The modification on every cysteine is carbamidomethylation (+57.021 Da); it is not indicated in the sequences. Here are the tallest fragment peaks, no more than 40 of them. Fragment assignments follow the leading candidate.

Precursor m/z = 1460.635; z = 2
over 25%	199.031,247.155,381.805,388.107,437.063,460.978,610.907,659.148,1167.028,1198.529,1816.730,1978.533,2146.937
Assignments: [(1816.730, "b(15)+"), (2146.937, "b(19)+")]
Call: KETAHPNEEGMM[Oxidation]RCETATGPSNAETR [unlikely, 30%]; or KETAHPNEEGM[Oxidation]MRCETATGPSNAETR [unlikely, 30%]; or anything else [possible, 40%]

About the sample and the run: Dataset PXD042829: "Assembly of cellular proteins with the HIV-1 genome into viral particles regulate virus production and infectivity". Species: Homo sapiens. Conditions of this sample: strain: SupT1; material: virion RNA interactome capture eluate (oligo(dT) capture of purified viral particles). Proteins were proteolysed with trypsin. The measurements were made on Q Exactive. Processing: isotope clusters collapsed and converted to charge 1; other peaks left as measured.